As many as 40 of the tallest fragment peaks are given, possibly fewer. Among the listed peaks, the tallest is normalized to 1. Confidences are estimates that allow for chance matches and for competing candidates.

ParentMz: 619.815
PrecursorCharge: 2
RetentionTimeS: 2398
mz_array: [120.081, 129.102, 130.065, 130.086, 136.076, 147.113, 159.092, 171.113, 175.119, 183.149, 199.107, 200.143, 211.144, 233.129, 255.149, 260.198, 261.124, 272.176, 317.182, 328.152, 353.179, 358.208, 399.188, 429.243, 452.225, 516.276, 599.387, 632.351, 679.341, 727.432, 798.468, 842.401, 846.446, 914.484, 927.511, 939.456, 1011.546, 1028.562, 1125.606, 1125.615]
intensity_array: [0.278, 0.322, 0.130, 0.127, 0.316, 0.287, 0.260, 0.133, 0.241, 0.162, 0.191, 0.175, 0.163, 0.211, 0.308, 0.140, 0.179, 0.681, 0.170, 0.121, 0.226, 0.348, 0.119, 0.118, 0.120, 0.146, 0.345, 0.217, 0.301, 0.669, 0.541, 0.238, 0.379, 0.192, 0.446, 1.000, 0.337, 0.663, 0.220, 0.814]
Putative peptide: WLPYYSAPNK (very high)
Calculated mass: 1237.6132 Da; Explained intensity: 34%; Cleavages seen: 7 of 9; Protein match: Papilin (PAPLN, O95428); Observed mass: 1237.615 Da
Peaks accounted for:
y8: 939.456
a2: 272.176
y3: 358.208
y1-H2O: 129.102
Y immonium: 136.076
y6: 679.341
y1: 147.113
W immonium: 159.092
y7: 842.401
y5: 516.276
y1-NH3: 130.086
y4: 429.243

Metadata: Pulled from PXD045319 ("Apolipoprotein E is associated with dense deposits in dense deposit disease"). The biological material was derived from Homo sapiens. FFPE kidney sections; glomeruli laser-microdissected, heat-extracted in Tris/zwittergent, reduced (TCEP), alkylated, trypsin/LysC digested; nanoLC C18 80-min gradient, DDA on Orbitrap Exploris 480 or Q Exactive HF. For digestion, trypsin was used.